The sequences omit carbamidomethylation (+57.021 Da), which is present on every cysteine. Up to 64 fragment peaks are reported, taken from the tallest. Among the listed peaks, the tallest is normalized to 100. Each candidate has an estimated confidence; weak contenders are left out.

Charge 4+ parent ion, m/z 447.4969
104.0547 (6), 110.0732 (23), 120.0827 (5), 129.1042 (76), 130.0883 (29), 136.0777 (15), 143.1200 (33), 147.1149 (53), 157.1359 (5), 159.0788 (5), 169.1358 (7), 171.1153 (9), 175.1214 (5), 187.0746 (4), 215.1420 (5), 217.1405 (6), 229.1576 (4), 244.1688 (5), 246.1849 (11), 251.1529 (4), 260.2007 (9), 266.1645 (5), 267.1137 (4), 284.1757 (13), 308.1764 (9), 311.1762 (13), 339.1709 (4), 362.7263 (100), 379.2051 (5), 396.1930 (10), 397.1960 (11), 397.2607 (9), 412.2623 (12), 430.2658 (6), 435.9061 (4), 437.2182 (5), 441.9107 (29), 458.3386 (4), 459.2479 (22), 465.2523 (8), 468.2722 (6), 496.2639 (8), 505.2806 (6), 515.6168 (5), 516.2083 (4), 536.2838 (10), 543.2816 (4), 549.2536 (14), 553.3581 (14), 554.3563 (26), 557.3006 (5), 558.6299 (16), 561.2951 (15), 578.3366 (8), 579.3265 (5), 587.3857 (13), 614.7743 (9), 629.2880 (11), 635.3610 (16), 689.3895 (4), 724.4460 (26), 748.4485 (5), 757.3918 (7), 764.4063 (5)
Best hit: IEDRDLKPMKADEVK (99%)
Modifications: none
Chemical formula: C76H131N21O26S
Error: +16.2 ppm
Matched intensity: 31%
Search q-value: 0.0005
Organism: Brochothrix thermosphacta
Measured neutral mass: 1785.958 Da
Order not shown by the fragments: D3-K7, P8-M9, A11-E13
Identified fragments: 147.1149 = y1; 246.1849 = y2; 561.2951 = y5; 689.3895 = y6; 459.2479 = y8 2+; 515.6168 = y13 3+; 558.6299 = y14 3+; 129.1042 = y1-H2O; 130.0883 = y1-NH3; 229.1576 = y2-NH3; 543.2816 = y5-H2O; 764.4063 = y13-NH3 2+; 215.1420 = a2; 516.2083 = int. EDRD; 104.0547 = imm M
Likely also present: AVHEVVLK, charge 2, m/z 447.78; its peaks: 171.1153 = b2; 260.2007 = y2; 308.1764 = b3; 437.2182 = b4; 458.3386 = y4; 587.3857 = y5; 635.3610 = b6; 724.4460 = y6; 748.4485 = b7

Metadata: Sample details: material: bacterial cells; medium: meat simulation medium; time: exponential growth phase. Peptides were produced with trypsin as the protease. The measurements used Q Exactive HF-X as the mass spectrometer and HCD for fragmentation.